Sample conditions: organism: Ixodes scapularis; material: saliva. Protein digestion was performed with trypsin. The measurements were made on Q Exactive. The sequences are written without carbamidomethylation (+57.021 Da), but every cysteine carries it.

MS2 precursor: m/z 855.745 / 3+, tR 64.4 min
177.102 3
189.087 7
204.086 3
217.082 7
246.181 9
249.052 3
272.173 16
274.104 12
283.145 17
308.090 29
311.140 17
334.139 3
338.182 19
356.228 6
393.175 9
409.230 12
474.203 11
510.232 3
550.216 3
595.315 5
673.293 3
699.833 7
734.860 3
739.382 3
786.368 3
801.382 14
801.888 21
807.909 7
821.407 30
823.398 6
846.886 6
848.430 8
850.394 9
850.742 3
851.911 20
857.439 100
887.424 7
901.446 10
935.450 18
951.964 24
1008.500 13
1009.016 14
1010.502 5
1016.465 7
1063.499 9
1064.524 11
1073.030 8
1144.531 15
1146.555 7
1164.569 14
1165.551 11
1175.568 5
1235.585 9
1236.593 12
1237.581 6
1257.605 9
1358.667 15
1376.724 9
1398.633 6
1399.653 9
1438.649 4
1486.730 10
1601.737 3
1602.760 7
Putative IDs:
1. SEGFELTVTPTQEPNKCNTADVK - confident
Formula: C108H173N29O41S; Theoretical neutral mass: 2564.2064 Da; Share of listed intensity explained: 30%; Bond coverage: 11 of 22; Residues the ladder does not order: S1-E2, P10-E13, P14-N15, K16-D21, V22-K23
Ions assigned:
* 189.087 = a2
* 217.082 = b2
* 246.181 = y2
* 274.104 = b3
* 334.139 = internal EGF
* 550.216 = b5
* 801.382 = y14++
* 801.888 = y14++ isotope
* 851.911 = y15++
* 901.446 = y16++
* 935.450 = y8
* 951.964 = y17++
* 1008.500 = y18++
* 1064.524 = y19-NH3++
* 1073.030 = y19++
* 1144.531 = b11-H2O
* 1146.555 = y10
* 1257.605 = y11-H2O
* 1601.737 = y14